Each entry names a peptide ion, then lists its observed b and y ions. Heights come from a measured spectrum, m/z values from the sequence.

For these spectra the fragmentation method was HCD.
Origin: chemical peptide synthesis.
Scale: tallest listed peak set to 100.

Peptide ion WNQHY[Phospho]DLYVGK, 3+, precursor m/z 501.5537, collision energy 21
(147.113 8.0) "y1+"
(204.134 12.0) "y2+"
(283.627 6.0) "b4++"
(301.130 7.0) "b2+"
(303.203 12.0) "y3+"
(405.142 5.0) "b5++"
(462.655 8.0) "b6++"
(466.266 18.0) "y4+"
(519.197 2.0) "b7++"
(537.736 9.0) "y8++"
(579.350 8.0) "y5+"
(600.729 5.0) "b8++"
(601.766 18.0) "y9++"
(650.263 13.0) "b9++"
(658.787 100.0) "y10++"
(694.377 6.0) "y6+"
(937.407 8.0) "y7+"
(1037.388 2.0) "b7+"
(1200.451 2.0) "b8+"

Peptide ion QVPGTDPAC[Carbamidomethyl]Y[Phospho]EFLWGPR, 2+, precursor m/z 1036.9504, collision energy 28
(228.134 4.0) "b2+"
(329.193 10.0) "y3+"
(515.273 6.0) "y4+"
(628.357 3.0) "y5+"
(738.312 23.0) "y11++"
(775.425 3.0) "y6+"
(795.826 2.0) "y12++"
(904.468 2.0) "y7+"
(923.387 100.0) "y15++"
(972.921 2.0) "y16++"
(1147.497 3.0) "y8+"
(1307.528 4.0) "y9+"
(1378.565 3.0) "y10+"
(1475.618 37.0) "y11+"
(1590.645 3.0) "y12+"
(1748.714 1.0) "y14+"
(1845.767 4.0) "y15+"

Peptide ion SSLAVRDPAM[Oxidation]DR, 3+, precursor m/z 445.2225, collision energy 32
(175.071 22.0) "b2+"
(175.119 34.0) "y1+"
(288.155 3.0) "b3+"
(290.146 3.0) "y2+"
(303.139 1.0) "y5++"
(359.193 1.0) "b4+"
(413.725 3.0) "b8++"
(437.181 3.0) "y3+"
(438.703 5.0) "y7++"
(488.237 32.0) "y8++"
(508.218 2.0) "y4+"
(523.756 100.0) "y9++"
(580.298 42.0) "y10++"
(605.271 22.0) "y5+"
(623.814 12.0) "y11++"
(720.298 3.0) "y6+"
(729.389 1.0) "b7+"
(1046.505 2.0) "y9+"

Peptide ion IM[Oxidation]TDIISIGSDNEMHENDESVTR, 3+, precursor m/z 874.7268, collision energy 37
(175.119 42.0) "y1+"
(261.127 71.0) "b2+"
(276.167 16.0) "y2+"
(362.174 14.0) "b3+"
(375.235 7.0) "y3+"
(462.267 42.0) "y4+"
(477.201 61.0) "b4+"
(543.744 29.0) "y9++"
(590.285 13.0) "b5+"
(591.310 80.0) "y5+"
(609.264 6.0) "y10++"
(673.786 6.0) "y11++"
(706.337 20.0) "y6+"
(730.807 15.0) "y12++"
(788.321 5.0) "y13++"
(820.380 60.0) "y7+"
(831.837 8.0) "y14++"
(860.347 39.0) "y15++"
(916.889 14.0) "y16++"
(949.422 75.0) "y8+"
(960.405 31.0) "y17++"
(1016.947 7.0) "y18++"
(1086.481 100.0) "y9+"
(1217.521 43.0) "y10+"
(1346.564 11.0) "y11+"
(1460.607 15.0) "y12+"
(1575.634 7.0) "y13+"
(1662.666 6.0) "y14+"
(1719.688 28.0) "y15+"
(1832.772 5.0) "y16+"
(1919.804 5.0) "y17+"

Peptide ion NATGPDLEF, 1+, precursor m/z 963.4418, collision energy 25
(186.087 7.0) "b2+"
(287.135 9.0) "b3+"
(295.129 2.0) "y2+"
(344.156 6.0) "b4+"
(408.213 5.0) "y3+"
(441.209 2.0) "b5+"
(523.240 1.0) "y4+"
(556.236 17.0) "b6+"
(620.293 94.0) "y5+"
(669.320 50.0) "b7+"
(677.314 100.0) "y6+"
(778.362 100.0) "y7+"
(798.363 59.0) "b8+"
(849.399 12.0) "y8+"

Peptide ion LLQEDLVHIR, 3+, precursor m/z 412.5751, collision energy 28
(175.119 25.5) "y1+"
(213.135 12.8) "y3++"
(227.175 25.5) "b2+"
(262.669 10.6) "y4++"
(288.203 27.7) "y2+"
(319.211 14.9) "y5++"
(355.234 2.1) "b3+"
(376.724 12.8) "y6++"
(425.262 100.0) "y3+"
(441.246 10.6) "y7++"
(505.275 25.5) "y8++"
(524.330 51.1) "y4+"
(561.817 23.4) "y9++"
(599.304 4.3) "b5+"
(637.414 23.4) "y5+"
(752.441 46.8) "y6+"
(881.484 48.9) "y7+"
(1009.543 2.1) "y8+"

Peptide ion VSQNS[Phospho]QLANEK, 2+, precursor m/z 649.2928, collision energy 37
(147.113 39.0) "y1+"
(187.108 17.0) "b2+"
(276.155 30.0) "y2+"
(390.198 64.0) "y3+"
(461.235 100.0) "y4+"
(574.320 39.0) "y5+"
(702.378 23.0) "y6+"
(869.376 14.0) "y7+"